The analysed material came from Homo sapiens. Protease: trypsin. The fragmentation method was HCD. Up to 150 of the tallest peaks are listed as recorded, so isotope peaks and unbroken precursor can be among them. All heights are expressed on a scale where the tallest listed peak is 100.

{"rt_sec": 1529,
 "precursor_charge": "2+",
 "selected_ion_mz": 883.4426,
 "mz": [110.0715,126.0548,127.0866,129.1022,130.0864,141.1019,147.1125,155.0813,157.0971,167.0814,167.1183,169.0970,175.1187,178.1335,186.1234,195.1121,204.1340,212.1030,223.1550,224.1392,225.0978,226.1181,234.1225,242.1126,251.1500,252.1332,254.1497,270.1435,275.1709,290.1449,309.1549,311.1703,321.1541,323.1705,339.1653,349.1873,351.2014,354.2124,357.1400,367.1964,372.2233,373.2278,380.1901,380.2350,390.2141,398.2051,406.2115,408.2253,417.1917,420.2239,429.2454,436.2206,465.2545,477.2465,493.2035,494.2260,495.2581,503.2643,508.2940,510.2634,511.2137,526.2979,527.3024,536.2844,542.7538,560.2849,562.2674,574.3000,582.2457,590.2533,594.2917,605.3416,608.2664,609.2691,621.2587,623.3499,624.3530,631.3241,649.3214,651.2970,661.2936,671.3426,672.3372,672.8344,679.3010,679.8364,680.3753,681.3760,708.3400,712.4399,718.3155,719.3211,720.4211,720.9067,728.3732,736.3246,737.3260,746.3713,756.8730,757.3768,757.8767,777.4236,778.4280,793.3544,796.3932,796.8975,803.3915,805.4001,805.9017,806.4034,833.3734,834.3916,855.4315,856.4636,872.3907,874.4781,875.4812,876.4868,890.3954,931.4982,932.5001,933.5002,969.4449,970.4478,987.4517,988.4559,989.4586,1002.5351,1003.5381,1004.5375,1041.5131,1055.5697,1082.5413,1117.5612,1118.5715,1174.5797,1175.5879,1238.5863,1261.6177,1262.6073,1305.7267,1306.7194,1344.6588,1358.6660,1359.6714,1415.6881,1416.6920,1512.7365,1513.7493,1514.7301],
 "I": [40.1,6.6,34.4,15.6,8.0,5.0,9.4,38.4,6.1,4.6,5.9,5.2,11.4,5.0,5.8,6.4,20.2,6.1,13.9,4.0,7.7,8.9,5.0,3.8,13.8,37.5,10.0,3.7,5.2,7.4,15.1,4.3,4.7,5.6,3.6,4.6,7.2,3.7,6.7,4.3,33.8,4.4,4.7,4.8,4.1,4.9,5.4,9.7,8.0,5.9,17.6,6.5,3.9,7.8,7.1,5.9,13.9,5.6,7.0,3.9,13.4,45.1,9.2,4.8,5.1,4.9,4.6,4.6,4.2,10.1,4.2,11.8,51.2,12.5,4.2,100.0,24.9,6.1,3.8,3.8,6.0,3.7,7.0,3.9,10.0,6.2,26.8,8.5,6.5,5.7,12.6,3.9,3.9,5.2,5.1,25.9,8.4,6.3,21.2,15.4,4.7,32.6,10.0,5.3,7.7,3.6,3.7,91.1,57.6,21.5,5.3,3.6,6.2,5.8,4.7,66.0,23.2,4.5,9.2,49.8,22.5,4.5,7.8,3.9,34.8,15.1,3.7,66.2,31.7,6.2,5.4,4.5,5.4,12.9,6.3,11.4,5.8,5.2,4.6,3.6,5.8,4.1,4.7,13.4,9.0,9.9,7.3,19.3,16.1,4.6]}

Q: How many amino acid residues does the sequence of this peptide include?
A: Residue count: 21.

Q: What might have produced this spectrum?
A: {"VGPPGPSGN(deam)AGPPGPPGPAGK": "90%"}

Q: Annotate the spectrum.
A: 127.0866: GP-CO internal | 129.1022: a2+ | 130.0864: y1-NH3+ | 141.1019: PA-CO internal | 147.1125: y1+ | 155.0813: GP internal | 157.0971: b2+ | 167.1183: PP-CO internal | 169.0970: PA internal | 186.1234: y2-H2O+ | 195.1121: PP internal | 204.1340: y2+ | 226.1181: AGP internal | 242.1126: GPS internal | 252.1332: GPP internal | 254.1497: b3+ | 275.1709: y3+ | 309.1549: GPPG internal | 323.1705: AGPP internal | 339.1653: PGPS internal | 349.1873: PPGP internal | 351.2014: b4+ | 354.2124: y4-H2O+ | 357.1400: PSGN(deam) internal | 372.2233: y4+ | 373.2278: y4+ M+1 | 380.1901: PGPAG internal | 390.2141: b5-H2O+ | 408.2253: b5+ | 420.2239: PPGPA internal | 429.2454: y5+ | 436.2206: PPGPS internal | 477.2465: PPGPAG internal | 511.2137: PGPSGN(deam) internal | 526.2979: y6+ | 527.3024: y6+ M+1 | 574.3000: b7-H2O+ | 623.3499: y7+ | 624.3530: y7+ M+1 | 631.3241: b8-H2O+ | 679.8364: y16++ | 680.3753: y8+ | 681.3760: y8+ M+1 | 756.8730: y18++ | 757.3768: y18++ M+1 | 757.8767: y18++ M+2 | 777.4236: y9+ | 778.4280: y9+ M+1 | 796.3932: y19-H2O++ | 796.8975: y19-H2O++ M+1 | 805.4001: y19++ | 805.9017: y19++ M+1 | 806.4034: y19++ M+2 | 874.4781: y10+ | 875.4812: y10+ M+1 | 876.4868: y10+ M+2 | 931.4982: y11+ | 932.5001: y11+ M+1 | 933.5002: y11+ M+2 | 1002.5351: y12+ | 1003.5381: y12+ M+1 | 1004.5375: y12+ M+2 | 1117.5612: y13+ | 1118.5715: y13+ M+1 | 1174.5797: y14+ | 1175.5879: y14+ M+1 | 1261.6177: y15+ | 1358.6660: y16+ | 1359.6714: y16+ M+1 | 1415.6881: y17+ | 1416.6920: y17+ M+1 | 1512.7365: y18+ | 1513.7493: y18+ M+1

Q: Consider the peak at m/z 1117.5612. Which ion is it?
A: You are looking at y13+ at m/z 1117.5612, which corresponds to the last 13 residues (NAGPPGPPGPAGK), charge 1+.